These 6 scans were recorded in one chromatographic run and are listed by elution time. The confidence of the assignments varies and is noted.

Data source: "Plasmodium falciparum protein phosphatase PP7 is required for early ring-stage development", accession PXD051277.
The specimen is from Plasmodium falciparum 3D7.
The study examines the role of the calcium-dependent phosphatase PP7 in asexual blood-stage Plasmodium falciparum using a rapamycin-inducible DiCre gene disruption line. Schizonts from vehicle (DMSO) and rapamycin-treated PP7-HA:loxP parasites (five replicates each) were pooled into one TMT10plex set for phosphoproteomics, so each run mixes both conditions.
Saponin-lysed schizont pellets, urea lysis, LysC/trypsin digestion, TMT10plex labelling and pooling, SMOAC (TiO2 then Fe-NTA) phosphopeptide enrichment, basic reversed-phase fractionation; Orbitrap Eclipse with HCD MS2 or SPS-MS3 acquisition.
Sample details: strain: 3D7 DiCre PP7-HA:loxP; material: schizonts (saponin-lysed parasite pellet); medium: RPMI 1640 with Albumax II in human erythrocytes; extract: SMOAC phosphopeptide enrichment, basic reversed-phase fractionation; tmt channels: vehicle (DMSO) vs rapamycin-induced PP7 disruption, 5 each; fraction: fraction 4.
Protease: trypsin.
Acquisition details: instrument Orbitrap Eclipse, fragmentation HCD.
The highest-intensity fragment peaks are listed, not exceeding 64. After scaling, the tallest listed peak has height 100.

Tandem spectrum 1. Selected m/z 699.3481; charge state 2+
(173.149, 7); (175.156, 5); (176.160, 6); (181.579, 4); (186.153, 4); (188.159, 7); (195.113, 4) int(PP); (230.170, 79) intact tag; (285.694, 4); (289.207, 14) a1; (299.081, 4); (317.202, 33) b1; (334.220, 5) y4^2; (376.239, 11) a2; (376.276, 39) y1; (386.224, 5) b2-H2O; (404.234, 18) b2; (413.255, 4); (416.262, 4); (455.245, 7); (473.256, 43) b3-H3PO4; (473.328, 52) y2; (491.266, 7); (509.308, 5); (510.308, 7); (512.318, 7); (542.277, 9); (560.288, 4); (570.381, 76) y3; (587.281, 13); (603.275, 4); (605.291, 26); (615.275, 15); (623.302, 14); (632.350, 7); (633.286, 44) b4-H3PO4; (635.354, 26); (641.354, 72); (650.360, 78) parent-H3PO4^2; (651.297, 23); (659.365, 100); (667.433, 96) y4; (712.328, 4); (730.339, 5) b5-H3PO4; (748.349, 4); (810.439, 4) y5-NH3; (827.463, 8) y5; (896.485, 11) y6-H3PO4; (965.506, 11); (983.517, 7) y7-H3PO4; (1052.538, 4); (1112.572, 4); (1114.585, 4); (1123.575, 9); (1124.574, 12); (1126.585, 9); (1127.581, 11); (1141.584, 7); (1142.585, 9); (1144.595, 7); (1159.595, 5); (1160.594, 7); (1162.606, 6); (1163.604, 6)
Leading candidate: (+229.16)-SSS(+79.97)C(+57.02)PPPK(+229.16)
Est. probability: 98%
Alternative assignments: -
Bonds covered: 7 of 7

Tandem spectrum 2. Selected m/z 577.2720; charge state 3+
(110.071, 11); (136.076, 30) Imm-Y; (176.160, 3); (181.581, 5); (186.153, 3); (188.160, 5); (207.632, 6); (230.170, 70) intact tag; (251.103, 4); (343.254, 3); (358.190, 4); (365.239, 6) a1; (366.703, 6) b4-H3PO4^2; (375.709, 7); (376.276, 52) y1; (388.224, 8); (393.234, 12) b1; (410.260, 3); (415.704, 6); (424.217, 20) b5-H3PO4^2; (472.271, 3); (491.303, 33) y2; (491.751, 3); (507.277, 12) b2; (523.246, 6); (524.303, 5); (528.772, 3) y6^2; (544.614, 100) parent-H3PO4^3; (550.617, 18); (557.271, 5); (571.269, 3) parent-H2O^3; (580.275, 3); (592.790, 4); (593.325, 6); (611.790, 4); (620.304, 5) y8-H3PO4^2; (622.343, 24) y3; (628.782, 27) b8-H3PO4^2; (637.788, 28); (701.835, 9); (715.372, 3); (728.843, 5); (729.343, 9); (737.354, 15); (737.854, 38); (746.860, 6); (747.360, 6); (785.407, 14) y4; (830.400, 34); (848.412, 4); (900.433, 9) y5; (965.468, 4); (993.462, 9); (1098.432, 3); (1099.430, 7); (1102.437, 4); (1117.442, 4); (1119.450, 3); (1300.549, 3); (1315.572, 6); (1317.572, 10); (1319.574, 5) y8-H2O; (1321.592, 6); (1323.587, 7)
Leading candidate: (+229.16)-YNS(+79.97)RDYMDK(+229.16)
Est. probability: 99%
Alternative assignments: -
Bonds covered: 8 of 8

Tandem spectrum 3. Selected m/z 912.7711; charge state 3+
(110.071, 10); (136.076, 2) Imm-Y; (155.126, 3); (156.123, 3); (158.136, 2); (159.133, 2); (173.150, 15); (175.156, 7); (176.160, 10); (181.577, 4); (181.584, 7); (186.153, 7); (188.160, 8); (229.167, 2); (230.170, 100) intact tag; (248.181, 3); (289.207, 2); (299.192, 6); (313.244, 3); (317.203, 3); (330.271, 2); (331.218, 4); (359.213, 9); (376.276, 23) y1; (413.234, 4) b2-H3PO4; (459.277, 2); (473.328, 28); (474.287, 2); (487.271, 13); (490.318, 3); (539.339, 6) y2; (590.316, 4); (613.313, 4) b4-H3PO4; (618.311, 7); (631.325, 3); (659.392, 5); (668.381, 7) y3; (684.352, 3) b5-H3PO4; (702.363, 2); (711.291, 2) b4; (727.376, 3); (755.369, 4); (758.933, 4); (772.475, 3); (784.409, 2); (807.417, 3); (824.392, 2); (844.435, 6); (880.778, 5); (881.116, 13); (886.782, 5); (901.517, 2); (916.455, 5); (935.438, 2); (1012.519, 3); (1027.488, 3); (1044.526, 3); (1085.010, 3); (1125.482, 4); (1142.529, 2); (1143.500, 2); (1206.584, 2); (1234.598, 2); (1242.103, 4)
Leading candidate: (+229.16)-S(+79.97)NAEALNDNK(+229.16)NDEDEYK(+229.16)
Est. probability: 90%
Alternative assignments: -
Bonds covered: 4 of 16

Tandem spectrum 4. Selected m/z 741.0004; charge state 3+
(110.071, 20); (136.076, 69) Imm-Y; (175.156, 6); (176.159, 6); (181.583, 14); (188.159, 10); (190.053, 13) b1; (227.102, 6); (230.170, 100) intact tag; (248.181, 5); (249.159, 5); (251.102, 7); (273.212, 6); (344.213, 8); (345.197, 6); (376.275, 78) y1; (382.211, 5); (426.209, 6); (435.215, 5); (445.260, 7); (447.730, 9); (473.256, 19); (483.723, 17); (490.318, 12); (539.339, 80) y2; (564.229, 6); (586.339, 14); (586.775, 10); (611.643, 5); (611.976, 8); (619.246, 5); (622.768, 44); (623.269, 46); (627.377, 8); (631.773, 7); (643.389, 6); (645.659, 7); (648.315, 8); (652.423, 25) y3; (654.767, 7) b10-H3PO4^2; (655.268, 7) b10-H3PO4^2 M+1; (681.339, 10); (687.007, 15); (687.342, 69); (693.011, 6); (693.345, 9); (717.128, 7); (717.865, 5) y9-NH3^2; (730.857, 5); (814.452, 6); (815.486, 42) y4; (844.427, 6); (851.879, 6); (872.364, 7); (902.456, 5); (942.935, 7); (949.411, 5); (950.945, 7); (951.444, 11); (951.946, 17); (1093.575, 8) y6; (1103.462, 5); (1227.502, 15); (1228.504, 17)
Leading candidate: (+42.01)-M(+15.99)T(+79.97)ENRSRDYDYLYK(+229.16)
Est. probability: 60%
Alternative assignments: (+42.01)-M(+15.99)TENRS(+79.97)RDYDYLYK(+229.16) 25%

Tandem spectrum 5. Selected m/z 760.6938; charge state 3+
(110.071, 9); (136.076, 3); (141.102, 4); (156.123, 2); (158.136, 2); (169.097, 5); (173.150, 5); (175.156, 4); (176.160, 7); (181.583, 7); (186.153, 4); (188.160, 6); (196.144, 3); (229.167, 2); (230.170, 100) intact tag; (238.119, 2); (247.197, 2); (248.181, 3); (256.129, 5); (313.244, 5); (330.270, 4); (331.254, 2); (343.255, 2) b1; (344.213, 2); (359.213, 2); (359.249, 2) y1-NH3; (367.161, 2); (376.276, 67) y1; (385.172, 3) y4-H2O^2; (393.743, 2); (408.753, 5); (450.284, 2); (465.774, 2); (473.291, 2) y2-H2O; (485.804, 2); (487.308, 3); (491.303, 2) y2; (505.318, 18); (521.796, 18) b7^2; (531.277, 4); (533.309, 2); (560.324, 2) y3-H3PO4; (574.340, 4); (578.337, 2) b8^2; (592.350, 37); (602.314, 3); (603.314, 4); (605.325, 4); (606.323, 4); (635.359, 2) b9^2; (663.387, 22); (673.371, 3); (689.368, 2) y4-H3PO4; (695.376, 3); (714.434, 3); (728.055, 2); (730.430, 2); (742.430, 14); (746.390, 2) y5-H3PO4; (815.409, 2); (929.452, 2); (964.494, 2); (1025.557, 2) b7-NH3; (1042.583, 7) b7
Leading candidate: (+229.16)-LRNNSLDINS(+79.97)GES(+79.97)DK(+229.16)
Est. probability: 99%
Alternative assignments: -
Bonds covered: 6 of 14

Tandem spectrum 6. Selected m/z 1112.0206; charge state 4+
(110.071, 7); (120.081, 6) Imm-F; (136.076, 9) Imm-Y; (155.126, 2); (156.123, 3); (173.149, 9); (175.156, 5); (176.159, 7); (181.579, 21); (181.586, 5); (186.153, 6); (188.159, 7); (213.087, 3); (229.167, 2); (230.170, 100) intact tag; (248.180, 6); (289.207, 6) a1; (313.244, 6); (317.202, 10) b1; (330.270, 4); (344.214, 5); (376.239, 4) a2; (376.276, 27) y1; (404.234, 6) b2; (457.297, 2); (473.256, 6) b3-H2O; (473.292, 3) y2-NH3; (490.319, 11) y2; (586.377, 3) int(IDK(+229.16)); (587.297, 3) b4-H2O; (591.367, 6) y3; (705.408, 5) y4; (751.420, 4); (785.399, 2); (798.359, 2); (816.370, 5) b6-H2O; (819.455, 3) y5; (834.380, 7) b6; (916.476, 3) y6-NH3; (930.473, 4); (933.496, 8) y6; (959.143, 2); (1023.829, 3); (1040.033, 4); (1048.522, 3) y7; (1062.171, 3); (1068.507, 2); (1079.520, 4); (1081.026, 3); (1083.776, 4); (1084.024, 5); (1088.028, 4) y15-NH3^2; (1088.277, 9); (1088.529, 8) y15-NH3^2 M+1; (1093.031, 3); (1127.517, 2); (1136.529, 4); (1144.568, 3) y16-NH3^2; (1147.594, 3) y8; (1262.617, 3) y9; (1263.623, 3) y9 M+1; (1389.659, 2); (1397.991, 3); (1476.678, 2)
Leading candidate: (+229.16)-SSSNNDYS(+79.97)FESTIRNEIDK(+229.16)LDNDDVDNNNTNK(+229.16)
Est. probability: 30%
Alternative assignments: (+229.16)-SSSNNDYSFES(+79.97)TIRNEIDK(+229.16)LDNDDVDNNNTNK(+229.16) 15%; (+229.16)-SSS(+79.97)NNDYSFESTIRNEIDK(+229.16)LDNDDVDNNNTNK(+229.16) 15%; (+229.16)-SSSNNDY(+79.97)SFESTIRNEIDK(+229.16)LDNDDVDNNNTNK(+229.16) 10%